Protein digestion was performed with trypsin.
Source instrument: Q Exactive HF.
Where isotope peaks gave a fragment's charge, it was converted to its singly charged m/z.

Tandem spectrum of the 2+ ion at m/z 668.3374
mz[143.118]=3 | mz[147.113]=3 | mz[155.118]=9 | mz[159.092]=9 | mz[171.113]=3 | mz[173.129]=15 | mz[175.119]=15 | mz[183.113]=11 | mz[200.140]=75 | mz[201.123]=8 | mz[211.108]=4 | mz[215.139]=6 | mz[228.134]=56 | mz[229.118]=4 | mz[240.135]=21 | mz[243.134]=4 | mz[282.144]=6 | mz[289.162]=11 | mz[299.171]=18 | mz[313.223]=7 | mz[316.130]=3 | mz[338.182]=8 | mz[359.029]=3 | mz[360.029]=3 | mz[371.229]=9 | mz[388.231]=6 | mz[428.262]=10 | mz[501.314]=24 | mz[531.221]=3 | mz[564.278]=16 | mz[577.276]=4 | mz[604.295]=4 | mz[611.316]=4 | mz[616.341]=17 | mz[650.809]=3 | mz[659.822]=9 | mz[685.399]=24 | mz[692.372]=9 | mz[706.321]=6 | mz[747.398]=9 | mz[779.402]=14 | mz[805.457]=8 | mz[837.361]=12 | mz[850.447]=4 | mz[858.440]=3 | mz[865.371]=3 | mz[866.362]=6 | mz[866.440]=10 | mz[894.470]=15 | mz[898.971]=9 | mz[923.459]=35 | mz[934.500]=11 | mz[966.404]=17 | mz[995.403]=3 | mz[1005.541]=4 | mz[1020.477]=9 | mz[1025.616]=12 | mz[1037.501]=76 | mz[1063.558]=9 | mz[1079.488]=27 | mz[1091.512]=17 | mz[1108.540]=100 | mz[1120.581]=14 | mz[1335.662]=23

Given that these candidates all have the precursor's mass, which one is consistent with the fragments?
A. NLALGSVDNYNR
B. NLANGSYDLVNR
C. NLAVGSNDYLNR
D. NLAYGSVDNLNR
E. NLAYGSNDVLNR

The answer is B. The counts of b and y ions that match are 7 for A, 13 for B, 7 for C, 7 for D and 9 for E.

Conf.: firm
Fragment ions:
m/z 175.12: y1+
m/z 200.14: a2+
m/z 201.12: int. DL-CO
m/z 211.11: b2-NH3+
m/z 228.13: b2+
m/z 229.12: int. DL
m/z 282.14: b3-NH3+
m/z 289.16: y2+
m/z 299.17: b3+
m/z 388.23: y3+
m/z 501.31: y4+
m/z 611.32: y11++
m/z 616.34: y5+
m/z 659.82: precursor-NH3++
m/z 779.40: y6+
m/z 866.44: y7+
m/z 923.46: y8+
m/z 1020.48: y9-NH3+
m/z 1037.50: y9+
m/z 1091.51: y10-NH3+
m/z 1108.54: y10+
m/z 1335.66: precursor+